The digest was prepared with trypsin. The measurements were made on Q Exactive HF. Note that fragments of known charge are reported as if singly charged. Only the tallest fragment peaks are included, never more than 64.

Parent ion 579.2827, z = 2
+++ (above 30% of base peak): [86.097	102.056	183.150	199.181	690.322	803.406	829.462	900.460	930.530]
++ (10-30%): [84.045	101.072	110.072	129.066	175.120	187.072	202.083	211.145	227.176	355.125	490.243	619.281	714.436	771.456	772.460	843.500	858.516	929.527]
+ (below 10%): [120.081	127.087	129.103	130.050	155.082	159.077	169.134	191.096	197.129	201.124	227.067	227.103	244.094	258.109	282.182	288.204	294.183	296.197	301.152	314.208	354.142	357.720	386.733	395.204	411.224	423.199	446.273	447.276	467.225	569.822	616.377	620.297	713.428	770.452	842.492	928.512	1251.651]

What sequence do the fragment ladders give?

The neutral mass of the precursor (m/z 579.2827, 2+) is 1156.551 Da.

y series read C-terminus first; origin at water plus a proton (19.018):
y1 175.120: +156.102 = R
y3 490.243: +315.123 = a gap consistent with E + W
y4 619.281: +129.038 = E
y5 690.322: +71.041 = A
y6 803.406: +113.084 = L/I
y7 900.460: +97.054 = P
Going from the last y ion to the whole peptide (MH+): 257.10 = a gap consistent with A + W, or C(+57.02) + P, or E + Q

b series | from N-terminus | start H+ (1.007):
b ion 129.066: +128.059 = a gap consistent with Q, or A + G
b ion 258.109: +129.043 = E

The steps fix [128.059 Da]EPLAE[315.123 Da]R, where a mass stands for residues that they leave open. Each L may be isoleucine.

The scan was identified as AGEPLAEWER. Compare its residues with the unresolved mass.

128.059 = AG (calculated 128.059)
315.123 = WE (calculated 315.122)
The whole peptide comes to 1156.551 Da, against 1156.551 measured.

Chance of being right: 99%
Peak identities: 175.120: y1, 490.243: y3, 619.281: y4, 690.322: y5, 803.406: y6, 900.460: y7, 129.066: b2, 258.109: b3, 101.072: a2, 282.182: PLA internal, 411.224: EPLA internal, 84.045: imm E-18, 86.097: imm L/I, 102.056: imm E